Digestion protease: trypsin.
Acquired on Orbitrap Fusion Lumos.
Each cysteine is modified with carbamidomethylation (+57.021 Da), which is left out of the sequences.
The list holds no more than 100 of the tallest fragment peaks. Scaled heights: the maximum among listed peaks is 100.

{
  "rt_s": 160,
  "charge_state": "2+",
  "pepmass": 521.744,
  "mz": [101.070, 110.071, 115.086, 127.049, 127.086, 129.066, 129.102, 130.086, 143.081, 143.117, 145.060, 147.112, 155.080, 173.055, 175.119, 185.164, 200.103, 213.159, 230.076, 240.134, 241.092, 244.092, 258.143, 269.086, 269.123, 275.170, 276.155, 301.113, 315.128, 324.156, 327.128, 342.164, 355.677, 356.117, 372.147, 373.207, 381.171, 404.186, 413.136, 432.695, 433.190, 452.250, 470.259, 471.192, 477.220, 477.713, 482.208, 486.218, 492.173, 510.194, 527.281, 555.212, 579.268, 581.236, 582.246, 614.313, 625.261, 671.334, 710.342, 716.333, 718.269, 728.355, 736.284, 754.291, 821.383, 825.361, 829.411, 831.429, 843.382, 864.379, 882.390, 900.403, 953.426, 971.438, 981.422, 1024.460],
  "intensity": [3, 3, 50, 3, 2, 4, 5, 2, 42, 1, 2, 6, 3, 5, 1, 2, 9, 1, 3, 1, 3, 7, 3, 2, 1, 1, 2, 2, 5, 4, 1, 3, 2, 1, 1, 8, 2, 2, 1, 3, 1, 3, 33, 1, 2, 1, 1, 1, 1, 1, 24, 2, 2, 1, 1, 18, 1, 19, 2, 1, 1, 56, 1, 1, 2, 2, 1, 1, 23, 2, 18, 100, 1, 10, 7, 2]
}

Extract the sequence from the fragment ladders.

Precursor m/z 521.744, charge 2+, neutral mass 1041.473 Da.

y series | from C-terminus | start H2O + H+ (19.018):
y1 147.112: +128.094 = K
y2 276.155: +129.043 = E
y3 373.207: +97.052 = P
y4 470.259: +97.052 = P
y5 527.281: +57.022 = G
y6 614.313: +87.032 = S
y7 671.334: +57.021 = G
y8 728.355: +57.021 = G
y9 843.382: +115.027 = D
y10 900.403: +57.021 = G
y11 971.438: +71.035 = A
From the final y ion to the whole peptide (MH+): 71.04 = A

Reading the b ions from the N-terminus, with a proton (1.007) as the start:
b2 143.081: +142.074 = tentatively A + A
b3 200.103: +57.022 = G
b4 315.128: +115.025 = D
b5 372.147: +57.019 = G

AAGDGGSGPPEK is the matched peptide, and its calculated mass is 1041.473 Da.

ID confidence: 99%
Ions assigned: 101.070: internal AG-CO, 115.086: a2, 127.049: internal GS-H2O, 127.086: internal GP-CO, 129.066: internal AG, 129.102: y1-H2O, 130.086: y1-NH3, 143.081: b2, 145.060: internal GS, 147.112: y1, 155.080: internal GP, 173.055: internal GD, 200.103: b3, 230.076: internal GDG, 244.092: internal AGD, 258.143: y2-H2O, 276.155: y2, 301.113: internal AGDG, 315.128: b4, 324.156: internal PPE, 355.677: y8-H2O^2+, 372.147: b5, 373.207: y3, 452.250: y4-H2O, 470.259: y4, 477.220: y11-H2O^2+, 477.713: y11-NH3^2+, 486.218: y11^2+, 527.281: y5, 555.212: b8-H2O, 614.313: y6, 671.334: y7, 710.342: y8-H2O, 728.355: y8, 843.382: y9, 882.390: y10-H2O, 900.403: y10, 953.426: y11-H2O, 971.438: y11